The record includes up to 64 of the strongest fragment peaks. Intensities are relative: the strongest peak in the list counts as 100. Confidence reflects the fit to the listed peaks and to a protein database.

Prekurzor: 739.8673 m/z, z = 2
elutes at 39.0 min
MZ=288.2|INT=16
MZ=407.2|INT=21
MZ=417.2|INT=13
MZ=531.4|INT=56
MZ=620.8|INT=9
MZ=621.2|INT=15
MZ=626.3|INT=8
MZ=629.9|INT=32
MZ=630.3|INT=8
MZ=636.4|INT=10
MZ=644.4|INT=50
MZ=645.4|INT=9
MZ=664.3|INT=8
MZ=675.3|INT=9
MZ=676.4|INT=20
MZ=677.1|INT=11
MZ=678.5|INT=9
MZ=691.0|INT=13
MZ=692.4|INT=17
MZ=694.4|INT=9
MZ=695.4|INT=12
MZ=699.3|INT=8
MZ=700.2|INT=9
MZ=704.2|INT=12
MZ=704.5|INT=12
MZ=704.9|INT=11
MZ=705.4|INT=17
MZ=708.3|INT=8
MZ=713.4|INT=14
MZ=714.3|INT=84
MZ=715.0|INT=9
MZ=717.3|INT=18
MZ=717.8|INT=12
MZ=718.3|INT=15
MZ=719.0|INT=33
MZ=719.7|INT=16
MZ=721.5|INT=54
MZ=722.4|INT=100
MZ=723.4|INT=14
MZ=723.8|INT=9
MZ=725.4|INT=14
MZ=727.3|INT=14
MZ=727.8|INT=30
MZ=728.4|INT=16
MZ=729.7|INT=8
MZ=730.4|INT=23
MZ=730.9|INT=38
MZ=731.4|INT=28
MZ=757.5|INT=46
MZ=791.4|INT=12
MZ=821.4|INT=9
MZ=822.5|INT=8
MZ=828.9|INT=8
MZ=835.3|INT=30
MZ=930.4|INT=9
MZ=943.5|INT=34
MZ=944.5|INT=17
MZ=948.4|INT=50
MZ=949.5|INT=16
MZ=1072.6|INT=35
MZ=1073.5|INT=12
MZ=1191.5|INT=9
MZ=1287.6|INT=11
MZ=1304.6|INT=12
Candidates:
* (cam)-GYEEWLLNEIR (50%)
* GYE(cam)EWLLNEIR (40%)
Too few site-determining ions to place the modification firmly.
Measured neutral mass: 1477.720 Da
What each peak is (top candidate):
722.4: b5
531.4: y4
644.4: y5
948.4: b7
757.5: y6
730.9: parent-H2O^2
1072.6: y8
943.5: y7
835.3: b6
407.2: b3
944.5: y7 M+1
288.2: y2
949.5: b7 M+1
723.4: b5 M+1
417.2: y3
1073.5: y8 M+1
1304.6: b10
1287.6: b10-NH3
645.4: y5 M+1
1191.5: b9
930.4: b7-H2O
626.3: y5-H2O

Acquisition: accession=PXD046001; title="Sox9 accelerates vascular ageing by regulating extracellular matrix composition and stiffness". The sample originates from Homo sapiens. The enzyme used for digestion was trypsin. Instrument = Orbitrap Fusion Lumos. Low-resolution MS/MS; allow 0.5 m/z on fragment masses.